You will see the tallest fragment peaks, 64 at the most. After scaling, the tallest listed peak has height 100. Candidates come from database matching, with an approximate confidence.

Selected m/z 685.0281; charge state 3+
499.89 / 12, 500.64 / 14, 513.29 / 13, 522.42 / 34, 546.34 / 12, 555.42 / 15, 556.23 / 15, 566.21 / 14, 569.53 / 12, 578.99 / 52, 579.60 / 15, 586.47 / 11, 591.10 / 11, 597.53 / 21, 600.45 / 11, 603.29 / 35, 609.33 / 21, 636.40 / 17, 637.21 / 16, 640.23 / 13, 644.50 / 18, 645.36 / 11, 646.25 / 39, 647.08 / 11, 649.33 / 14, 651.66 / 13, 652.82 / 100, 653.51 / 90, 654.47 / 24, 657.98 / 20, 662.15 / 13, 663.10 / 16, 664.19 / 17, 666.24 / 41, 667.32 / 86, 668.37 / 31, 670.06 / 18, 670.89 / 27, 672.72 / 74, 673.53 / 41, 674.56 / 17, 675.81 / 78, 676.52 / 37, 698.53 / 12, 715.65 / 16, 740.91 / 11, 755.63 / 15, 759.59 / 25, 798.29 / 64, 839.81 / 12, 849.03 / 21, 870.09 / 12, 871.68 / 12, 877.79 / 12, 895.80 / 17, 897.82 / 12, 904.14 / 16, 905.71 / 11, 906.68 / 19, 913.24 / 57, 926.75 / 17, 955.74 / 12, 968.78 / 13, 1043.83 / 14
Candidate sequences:
1. VEETPKLEETPKVEEAPK: 99%
Mods: none; Formula: C90H149N21O33; Calculated monoisotopic mass: 2052.0627 Da; Error: -0.1 ppm; Cleavages seen: 6 of 17
Assigned peaks: {"y9++": 499.89, "b10++": 578.99, "y14++": 798.29, "b15++": 870.09, "b16++": 905.71, "y16++": 913.24}

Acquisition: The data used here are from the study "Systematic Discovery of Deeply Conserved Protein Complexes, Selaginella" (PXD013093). This sample is of Selaginella moellendorffii origin. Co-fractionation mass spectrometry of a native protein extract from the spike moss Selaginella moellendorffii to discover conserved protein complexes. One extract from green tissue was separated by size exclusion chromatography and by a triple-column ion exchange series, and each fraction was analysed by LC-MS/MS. Recorded for this sample: run type: fraction series; material: green tissue; extract: native protein extract, size exclusion chromatography; fraction: SEC fraction 06. Digest: trypsin. Analysis was carried out on Orbitrap Fusion Lumos. Fragment masses are of low resolution, good to about 0.5 m/z.